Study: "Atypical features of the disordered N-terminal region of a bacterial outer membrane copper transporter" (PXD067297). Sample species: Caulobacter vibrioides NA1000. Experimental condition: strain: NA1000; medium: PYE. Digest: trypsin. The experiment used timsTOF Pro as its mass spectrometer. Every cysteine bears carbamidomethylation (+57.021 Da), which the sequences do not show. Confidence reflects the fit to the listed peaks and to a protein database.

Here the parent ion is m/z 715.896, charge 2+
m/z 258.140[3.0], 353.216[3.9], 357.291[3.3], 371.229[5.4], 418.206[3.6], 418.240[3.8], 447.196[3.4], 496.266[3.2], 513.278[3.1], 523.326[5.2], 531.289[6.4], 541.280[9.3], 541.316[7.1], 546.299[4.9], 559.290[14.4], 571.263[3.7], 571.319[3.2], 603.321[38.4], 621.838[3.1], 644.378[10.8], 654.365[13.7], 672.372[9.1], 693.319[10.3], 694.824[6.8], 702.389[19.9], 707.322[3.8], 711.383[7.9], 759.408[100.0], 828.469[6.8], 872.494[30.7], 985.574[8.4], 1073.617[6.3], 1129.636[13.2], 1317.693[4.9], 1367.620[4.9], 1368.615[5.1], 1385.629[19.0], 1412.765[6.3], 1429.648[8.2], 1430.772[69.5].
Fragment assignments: 418.240 = y4, 546.299 = y5 +Q, 603.321 = y6 +G, 702.389 = y7 +V, 759.408 = y8 +G, 872.494 = y9 +L, 985.574 = y10 +L, 1129.636 = y12 +GS, 1317.693 = y14 +GM, 559.290 = b6, 672.372 = b7 +L, 828.469 = b9 +GV, 621.838 = y13-H2O²⁺, 541.280 = b6-H2O, 654.365 = b7-H2O, 711.383 = b8-H2O, 644.378 = a7, 1430.772 = precursor, 371.229 = internal GSLL
Peptide candidates:
1. LGMGSLLGVGQGSVR, 99%
Elemental formula: C60H107N19O19S | Calculated monoisotopic mass: 1429.7711 Da | Bonds covered: 9 of 14 | Protein match: Probable cytosol aminopeptidase (pepA, Q9A7M9) | Location: 219-233 | Protein's organism: Caulobacter vibrioides | Order not shown by the fragments: G2-M3, G4-S5, G12-R15